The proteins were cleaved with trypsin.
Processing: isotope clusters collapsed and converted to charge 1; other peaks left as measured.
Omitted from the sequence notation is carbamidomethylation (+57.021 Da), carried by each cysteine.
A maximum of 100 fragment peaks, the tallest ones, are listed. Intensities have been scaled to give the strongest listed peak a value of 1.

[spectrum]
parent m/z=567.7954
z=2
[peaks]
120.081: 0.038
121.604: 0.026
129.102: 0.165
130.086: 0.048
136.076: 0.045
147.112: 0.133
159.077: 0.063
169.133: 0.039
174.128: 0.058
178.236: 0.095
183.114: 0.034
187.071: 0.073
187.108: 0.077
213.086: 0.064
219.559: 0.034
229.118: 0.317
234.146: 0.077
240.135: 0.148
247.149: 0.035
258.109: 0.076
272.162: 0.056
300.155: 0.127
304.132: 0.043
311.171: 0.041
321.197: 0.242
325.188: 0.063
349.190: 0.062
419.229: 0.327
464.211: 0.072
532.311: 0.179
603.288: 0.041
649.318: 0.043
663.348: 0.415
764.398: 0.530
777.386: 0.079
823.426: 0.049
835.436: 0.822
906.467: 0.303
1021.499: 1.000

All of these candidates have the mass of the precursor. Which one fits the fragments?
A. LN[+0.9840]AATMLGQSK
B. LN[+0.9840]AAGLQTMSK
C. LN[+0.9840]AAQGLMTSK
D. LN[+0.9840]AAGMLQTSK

A
In terms of matched b and y ions, the counts are 12 for A, 8 for B, 8 for C and 8 for D.

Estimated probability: 99%
Marked peaks: 129.102 -> y1-H2O, 130.086 -> y1-NH3, 147.112 -> y1, 159.077 -> internal-N[+0.9840]A-CO, 187.071 -> internal-N[+0.9840]A, 229.118 -> b2, 234.146 -> y2, 258.109 -> internal-N[+0.9840]AA, 272.162 -> a3, 300.155 -> b3, 304.132 -> internal-ATM, 419.229 -> y4, 532.311 -> y5, 603.288 -> b6, 663.348 -> y6, 764.398 -> y7, 835.436 -> y8, 906.467 -> y9, 1021.499 -> y10